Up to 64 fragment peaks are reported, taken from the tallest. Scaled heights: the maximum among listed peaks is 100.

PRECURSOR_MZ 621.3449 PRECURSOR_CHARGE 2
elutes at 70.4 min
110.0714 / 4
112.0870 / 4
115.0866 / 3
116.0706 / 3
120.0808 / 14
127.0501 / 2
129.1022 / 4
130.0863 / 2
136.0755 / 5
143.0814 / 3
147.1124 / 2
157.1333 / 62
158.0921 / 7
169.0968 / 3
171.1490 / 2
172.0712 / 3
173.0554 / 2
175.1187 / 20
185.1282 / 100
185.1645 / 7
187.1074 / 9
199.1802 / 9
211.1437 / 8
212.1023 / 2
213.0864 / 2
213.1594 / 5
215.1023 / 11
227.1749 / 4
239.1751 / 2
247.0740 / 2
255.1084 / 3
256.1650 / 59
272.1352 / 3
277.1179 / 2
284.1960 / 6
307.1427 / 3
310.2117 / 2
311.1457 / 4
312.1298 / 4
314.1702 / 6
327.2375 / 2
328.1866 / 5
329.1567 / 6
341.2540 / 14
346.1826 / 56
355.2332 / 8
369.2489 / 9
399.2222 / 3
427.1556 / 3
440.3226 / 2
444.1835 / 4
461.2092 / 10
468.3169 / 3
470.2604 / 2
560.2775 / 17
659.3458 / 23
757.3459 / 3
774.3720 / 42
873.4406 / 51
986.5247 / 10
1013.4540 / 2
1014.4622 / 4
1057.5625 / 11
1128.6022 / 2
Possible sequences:
- LAAIVDVVDGNR, 99%
Mods: none | Calculated monoisotopic mass: 1240.6776 Da | Precursor mass error: -1.9 ppm | Explained intensity: 85% | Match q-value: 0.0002 | Source protein: Large ribosomal subunit protein eL14 (bma-rpl-14, A0A0J9XP03) | Protein positions: 24-35 | Species: Brugia malayi | Neutral mass: 1240.675 Da | Stretches of unproven order: G10-N11
Peaks accounted for:
110.0714 / 4 "none"
112.0870 / 4 "Imm-R-NH3"
115.0866 / 3 "int AA-CO"
116.0706 / 3 "none"
120.0808 / 14 "none"
127.0501 / 2 "none"
129.1022 / 4 "none"
130.0863 / 2 "none"
136.0755 / 5 "none"
143.0814 / 3 "int AA"
147.1124 / 2 "none"
157.1333 / 62 "a2"
158.0921 / 7 "y1-NH3"
169.0968 / 3 "none"
171.1490 / 2 "none"
172.0712 / 3 "int GN"
173.0554 / 2 "int DG"
175.1187 / 20 "y1"
185.1282 / 100 "b2"
185.1645 / 7 "int IV-CO"
187.1074 / 9 "int VD-CO"
199.1802 / 9 "none"
211.1437 / 8 "none"
212.1023 / 2 "none"
213.0864 / 2 "none"
213.1594 / 5 "int IV"
215.1023 / 11 "int VD"
227.1749 / 4 "none"
239.1751 / 2 "none"
247.0740 / 2 "none"
255.1084 / 3 "none"
256.1650 / 59 "b3"
272.1352 / 3 "y2-NH3"
277.1179 / 2 "none"
284.1960 / 6 "int AIV"
307.1427 / 3 "none"
310.2117 / 2 "none"
311.1457 / 4 "none"
312.1298 / 4 "none"
314.1702 / 6 "int VDV"
327.2375 / 2 "none"
328.1866 / 5 "int IVD"
329.1567 / 6 "y3-NH3"
341.2540 / 14 "a4"
346.1826 / 56 "y3"
355.2332 / 8 "int AAIV"
369.2489 / 9 "b4"
399.2222 / 3 "int AIVD"
427.1556 / 3 "none"
440.3226 / 2 "a5"
444.1835 / 4 "y4-NH3"
461.2092 / 10 "y4"
468.3169 / 3 "b5"
470.2604 / 2 "none"
560.2775 / 17 "y5"
659.3458 / 23 "y6"
757.3459 / 3 "y7-NH3"
774.3720 / 42 "y7"
873.4406 / 51 "y8"
986.5247 / 10 "y9"
1013.4540 / 2 "none"
1014.4622 / 4 "none"
1057.5625 / 11 "y10"
1128.6022 / 2 "y11"

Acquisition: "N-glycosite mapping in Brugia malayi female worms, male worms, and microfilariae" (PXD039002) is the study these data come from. Sample from Brugia malayi. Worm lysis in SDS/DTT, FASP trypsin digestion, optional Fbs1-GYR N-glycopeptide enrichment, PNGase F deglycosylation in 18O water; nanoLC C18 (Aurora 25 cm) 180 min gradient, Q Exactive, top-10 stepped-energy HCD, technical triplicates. Conditions of this sample: material: microfilariae; time: microfilariae; treatment: PNGase F deglycosylation in 18O water; extract: total tryptic peptides (no enrichment). Digest: trypsin. Instrument: Q Exactive, HCD.